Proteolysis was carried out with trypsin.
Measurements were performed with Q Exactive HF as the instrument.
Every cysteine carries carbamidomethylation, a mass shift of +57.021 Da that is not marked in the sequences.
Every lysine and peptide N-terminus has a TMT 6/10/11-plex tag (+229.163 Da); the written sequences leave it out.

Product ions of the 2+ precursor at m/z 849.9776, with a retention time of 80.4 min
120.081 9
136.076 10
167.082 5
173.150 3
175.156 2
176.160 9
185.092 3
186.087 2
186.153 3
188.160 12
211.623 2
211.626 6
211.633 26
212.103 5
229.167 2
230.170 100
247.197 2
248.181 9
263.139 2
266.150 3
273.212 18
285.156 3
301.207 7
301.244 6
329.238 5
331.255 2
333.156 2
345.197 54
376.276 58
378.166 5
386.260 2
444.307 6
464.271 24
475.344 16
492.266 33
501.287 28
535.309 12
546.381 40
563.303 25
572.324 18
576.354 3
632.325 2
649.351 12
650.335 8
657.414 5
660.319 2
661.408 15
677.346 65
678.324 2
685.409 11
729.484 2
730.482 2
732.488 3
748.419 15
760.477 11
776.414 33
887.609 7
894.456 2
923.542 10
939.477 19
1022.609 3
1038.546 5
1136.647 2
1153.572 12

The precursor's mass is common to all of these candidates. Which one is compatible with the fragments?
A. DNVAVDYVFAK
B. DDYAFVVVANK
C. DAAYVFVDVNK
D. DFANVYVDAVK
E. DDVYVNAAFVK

Answer D: DFANVYVDAVK.

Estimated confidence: secure, 99%
Fragment ions: 230.17 is cleaved tag, 677.35 is b(4), 376.28 is y(1), 345.20 is b(1), 546.38 is y(3), 776.41 is b(5), 492.27 is b(2), 563.30 is b(3), 464.27 is a(2), 939.48 is b(6), 475.34 is y(2), 661.41 is y(4), 748.42 is a(5), 649.35 is a(4), 1153.57 is b(8), 535.31 is a(3), 760.48 is y(5), 136.08 is imm(Y), 923.54 is y(6), 120.08 is imm(F), 378.17 is int. YVD, 1038.55 is b(7), 1022.61 is y(7), 285.16 is int. ANV, 660.32 is b(4)-NH3, 1136.65 is y(8), 186.09 is int. AN, 333.16 is int. FAN, 263.14 is int. VY
Probable second peptide in the scan: VGDAIPSVEVFEGEPGKK (3+, m/z 849.15): 386.26 is b(2), 501.29 is b(3), 572.32 is b(4), 685.41 is b(5), 887.61 is y(4)